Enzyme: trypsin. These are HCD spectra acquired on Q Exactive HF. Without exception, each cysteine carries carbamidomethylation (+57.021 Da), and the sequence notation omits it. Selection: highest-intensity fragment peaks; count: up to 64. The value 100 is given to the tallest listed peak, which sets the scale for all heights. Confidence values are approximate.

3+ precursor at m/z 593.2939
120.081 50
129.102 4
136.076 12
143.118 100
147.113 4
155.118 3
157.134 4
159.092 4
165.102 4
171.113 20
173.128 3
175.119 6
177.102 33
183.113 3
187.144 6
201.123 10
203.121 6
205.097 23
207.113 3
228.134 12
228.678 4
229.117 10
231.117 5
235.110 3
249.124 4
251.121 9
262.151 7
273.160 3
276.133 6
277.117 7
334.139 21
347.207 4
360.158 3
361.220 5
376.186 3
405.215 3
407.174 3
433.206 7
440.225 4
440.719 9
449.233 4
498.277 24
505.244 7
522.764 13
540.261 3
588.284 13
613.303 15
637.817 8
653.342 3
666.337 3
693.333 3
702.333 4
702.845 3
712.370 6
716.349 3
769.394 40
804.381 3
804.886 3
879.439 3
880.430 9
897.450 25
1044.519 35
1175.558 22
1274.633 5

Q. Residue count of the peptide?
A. Peptide length = 16 residues.

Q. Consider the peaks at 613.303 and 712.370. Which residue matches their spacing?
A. Subtraction gives 99.067, which matches the residue mass of valine (V) (99.068).

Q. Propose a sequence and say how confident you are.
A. GIGFEVMFQGVDHVSR - 0.99

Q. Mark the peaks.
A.
120.081,immonium F
143.118,a2
171.113,b2
175.119,y1
177.102,internal-GF-CO
201.123,internal-EV-CO
203.121,internal-VM-CO
205.097,internal-GF
228.134,b3
229.117,internal-EV
231.117,internal-VM
249.124,internal-FE-CO
262.151,y2
276.133,internal-FQ
277.117,internal-FE
334.139,internal-GFE
360.158,internal-EVM
361.220,y3
376.186,internal-FEV
407.174,internal-MFQ
433.206,internal-GFEV
440.225,y8-H2O^2+
440.719,y8-NH3^2+
449.233,y8^2+
498.277,y4
522.764,y9^2+
588.284,y10^2+
613.303,y5
637.817,y11^2+
693.333,y12-H2O^2+
702.333,y12^2+
712.370,y6
716.349,b7-H2O
769.394,y7
804.381,y14^2+
804.886,y14^2+ 13C
879.439,y8-H2O
880.430,y8-NH3
897.450,y8
1044.519,y9
1175.558,y10
1274.633,y11

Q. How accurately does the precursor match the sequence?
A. The m/z should be 593.2945 in theory, so the error is -1.0 ppm.

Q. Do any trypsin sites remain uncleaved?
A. No missed cleavages.

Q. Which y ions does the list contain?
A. y1, y2, y3, y4, y5, y6, y7, y8, y9, y10, y11, y12 and y14.